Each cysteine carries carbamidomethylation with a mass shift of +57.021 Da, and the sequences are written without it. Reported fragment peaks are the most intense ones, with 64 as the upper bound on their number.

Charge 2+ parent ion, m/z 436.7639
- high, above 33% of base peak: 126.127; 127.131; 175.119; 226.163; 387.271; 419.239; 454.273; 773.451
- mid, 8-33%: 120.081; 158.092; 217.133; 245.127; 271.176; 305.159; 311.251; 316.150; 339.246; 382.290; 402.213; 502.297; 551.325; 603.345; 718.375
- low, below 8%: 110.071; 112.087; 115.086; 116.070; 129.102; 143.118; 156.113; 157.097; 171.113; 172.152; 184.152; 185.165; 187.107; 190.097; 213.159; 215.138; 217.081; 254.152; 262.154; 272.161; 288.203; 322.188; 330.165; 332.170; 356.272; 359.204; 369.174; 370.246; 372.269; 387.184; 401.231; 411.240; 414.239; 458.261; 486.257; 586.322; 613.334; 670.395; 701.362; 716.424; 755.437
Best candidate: VGLTDVLR [0.99]
Precursor mass error: +0.6 ppm; Bond coverage: 7 of 7; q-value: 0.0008; Organism: Actinosynnema pretiosum; Order not fixed by the main ion series: none
Assignments: immonium R-NH3 112.09, a2 129.10, b2 157.10, y1-NH3 158.09, y1 175.12, int GLT-H2O 254.15, y2-NH3 271.18, int GLT 272.16, y2 288.20, int TDV 316.15, int LTD 330.17, y3-NH3 370.25, int GLTD 387.18, y3 387.27, a5 458.26, b5 486.26, y4 502.30, y5-NH3 586.32, y5 603.35, y6 716.42, y7-H2O 755.44, y7 773.45

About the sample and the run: The sample was obtained from Actinosynnema pretiosum. Experimental condition: strain: ATCC 31280; material: mycelium cell lysate; genotype: wild type; extract: photoaffinity probe pull-down, streptavidin enrichment; tmt mix: dead-YNE control probe (126) and QG-YNE AP-3 probe (127). The protease used was trypsin. MS2 spectra: HCD, acquired on Orbitrap Fusion Lumos.